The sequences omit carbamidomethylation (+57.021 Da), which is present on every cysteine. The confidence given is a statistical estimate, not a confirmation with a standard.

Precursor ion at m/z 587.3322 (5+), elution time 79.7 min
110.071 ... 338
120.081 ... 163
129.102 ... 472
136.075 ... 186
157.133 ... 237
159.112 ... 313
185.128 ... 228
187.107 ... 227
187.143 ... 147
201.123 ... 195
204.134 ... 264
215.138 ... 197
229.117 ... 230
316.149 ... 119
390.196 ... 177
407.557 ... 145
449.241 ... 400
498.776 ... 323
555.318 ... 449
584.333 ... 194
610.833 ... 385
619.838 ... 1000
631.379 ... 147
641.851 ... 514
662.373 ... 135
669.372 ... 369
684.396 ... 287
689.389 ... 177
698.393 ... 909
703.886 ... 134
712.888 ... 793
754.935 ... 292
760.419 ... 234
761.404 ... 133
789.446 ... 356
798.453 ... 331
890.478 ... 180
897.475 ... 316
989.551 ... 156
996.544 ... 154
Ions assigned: y_2 (204.134), y_4 (390.196), y_6 (631.379), y_7 (760.419), y_8 (897.475), y_8 2+ (449.241), y_9 (996.544), y_9 2+ (498.776), y_10 2+ (555.318), y_11 2+ (619.838), y_12 2+ (669.372), y_13 2+ (712.888), b_2 (229.117), b_11 2+ (641.851), b_12 2+ (698.393), b_13 2+ (754.935), b_14 2+ (798.453), y_1-H2O (129.102), y_2-NH3 (187.107), y_3-NH3 (316.149), y_11-H2O 2+ (610.833), y_13-H2O 2+ (703.886), b_12-H2O 2+ (689.389), b_14-H2O 2+ (789.446), a_2 (201.123), int. TL-CO (187.143), int. TL (215.138), imm. H (110.071)
What it could be:
1. LDLKTELPRDTLLSVEIVHELKGEGK - almost certain
Precursor mass error: -1.2 ppm; Explained intensity: 80%; Backbone bonds with an ion: 13 of 25; Protein: Cap-specific mRNA (nucleoside-2'-O-)-methyltransferase 1 (CMTR1, Q8N1G2); Residues: 625-650; Observed mass: 2931.625 Da; Order taken from the database: L1-D2, L3-T11, L21-K22, G23-E24, G25-K26

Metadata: Organism: Homo sapiens. The protease used was trypsin. These are HCD spectra.